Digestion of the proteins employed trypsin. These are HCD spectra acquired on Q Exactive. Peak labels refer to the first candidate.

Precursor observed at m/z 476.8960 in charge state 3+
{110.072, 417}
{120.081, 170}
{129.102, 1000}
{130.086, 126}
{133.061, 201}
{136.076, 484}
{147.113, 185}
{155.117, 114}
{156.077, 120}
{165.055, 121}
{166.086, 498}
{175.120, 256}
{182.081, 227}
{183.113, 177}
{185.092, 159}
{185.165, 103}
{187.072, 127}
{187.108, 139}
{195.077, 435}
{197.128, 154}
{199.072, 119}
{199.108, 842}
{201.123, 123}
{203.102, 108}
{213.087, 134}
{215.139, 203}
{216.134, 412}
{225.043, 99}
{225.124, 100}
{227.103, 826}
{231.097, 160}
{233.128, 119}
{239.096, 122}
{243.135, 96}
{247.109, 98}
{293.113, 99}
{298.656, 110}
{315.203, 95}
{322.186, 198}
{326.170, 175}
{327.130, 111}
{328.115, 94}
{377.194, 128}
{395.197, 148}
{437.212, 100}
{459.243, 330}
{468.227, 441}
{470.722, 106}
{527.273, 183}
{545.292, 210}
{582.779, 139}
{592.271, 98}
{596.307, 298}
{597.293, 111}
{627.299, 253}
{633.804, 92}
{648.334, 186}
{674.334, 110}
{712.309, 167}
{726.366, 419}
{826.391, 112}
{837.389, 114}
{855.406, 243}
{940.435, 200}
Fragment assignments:
175.120 y1
322.186 y2
459.243 y3
596.307 y4
298.656 y4++
826.391 y6
940.435 y7
470.722 y7++
527.273 y8++
247.109 b2
582.779 y9-H2O++
183.113 b2-CH4SO
110.072 imm. H
120.081 imm. F
Assignment: VM[Oxidation]EINTEHHFR [99%]
PTMs: oxidation on M2
Monoisotopic mass: 1427.6616 Da
Cleavages seen: 8 of 10
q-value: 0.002
Protein match: Uncharacterized protein (BJF96_g1840, A0A2J8DXG3)
Residues: 549-559
Measured neutral mass: 1427.666 Da
Order not shown by the fragments: V1-M2, T6-E7